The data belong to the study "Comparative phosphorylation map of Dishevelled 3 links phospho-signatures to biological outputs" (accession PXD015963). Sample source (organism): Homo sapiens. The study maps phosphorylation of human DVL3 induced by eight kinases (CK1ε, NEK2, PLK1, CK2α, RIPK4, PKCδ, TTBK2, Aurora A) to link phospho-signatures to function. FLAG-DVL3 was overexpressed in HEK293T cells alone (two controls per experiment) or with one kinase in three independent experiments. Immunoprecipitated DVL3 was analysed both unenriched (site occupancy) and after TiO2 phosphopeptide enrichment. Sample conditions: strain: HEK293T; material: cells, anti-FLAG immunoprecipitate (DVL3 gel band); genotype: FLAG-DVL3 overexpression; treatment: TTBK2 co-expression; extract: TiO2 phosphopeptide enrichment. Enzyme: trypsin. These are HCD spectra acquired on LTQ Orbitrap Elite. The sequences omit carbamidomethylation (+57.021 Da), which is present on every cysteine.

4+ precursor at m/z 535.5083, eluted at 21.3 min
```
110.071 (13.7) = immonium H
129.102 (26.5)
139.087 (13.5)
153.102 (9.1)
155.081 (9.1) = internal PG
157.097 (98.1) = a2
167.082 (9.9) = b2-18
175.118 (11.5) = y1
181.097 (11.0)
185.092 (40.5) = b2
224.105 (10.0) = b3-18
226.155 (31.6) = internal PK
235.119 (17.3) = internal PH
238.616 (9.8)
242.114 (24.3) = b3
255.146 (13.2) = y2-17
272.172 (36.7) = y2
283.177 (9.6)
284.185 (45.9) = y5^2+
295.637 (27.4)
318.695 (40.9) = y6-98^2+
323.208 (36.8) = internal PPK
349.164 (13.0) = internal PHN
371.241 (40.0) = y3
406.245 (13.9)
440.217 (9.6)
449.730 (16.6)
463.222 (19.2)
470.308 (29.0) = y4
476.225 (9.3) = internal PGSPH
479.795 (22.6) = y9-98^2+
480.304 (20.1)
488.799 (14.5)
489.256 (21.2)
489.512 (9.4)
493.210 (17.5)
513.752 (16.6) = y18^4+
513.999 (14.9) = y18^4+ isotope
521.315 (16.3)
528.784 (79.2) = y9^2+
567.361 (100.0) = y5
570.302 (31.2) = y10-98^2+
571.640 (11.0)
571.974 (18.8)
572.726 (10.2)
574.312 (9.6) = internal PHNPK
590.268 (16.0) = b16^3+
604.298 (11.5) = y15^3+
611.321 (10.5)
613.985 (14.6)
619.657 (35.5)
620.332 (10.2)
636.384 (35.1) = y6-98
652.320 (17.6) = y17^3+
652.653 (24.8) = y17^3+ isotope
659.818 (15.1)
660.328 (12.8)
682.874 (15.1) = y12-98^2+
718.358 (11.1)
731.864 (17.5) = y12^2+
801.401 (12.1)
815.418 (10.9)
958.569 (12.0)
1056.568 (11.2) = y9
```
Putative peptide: SPGSPHNPKT[+79.9663]PPKS[+79.9663]PVVPR, probability 0.99
Formula: C88H145N27O31P2
Calculated monoisotopic mass: 2138.0075 Da
Error: -1.6 ppm
Intensity explained: 68%
From protein: Tau-tubulin kinase 2 (TTBK2, Q6IQ55)
Order taken from the database: P5-N7, P8-T10, P11-S14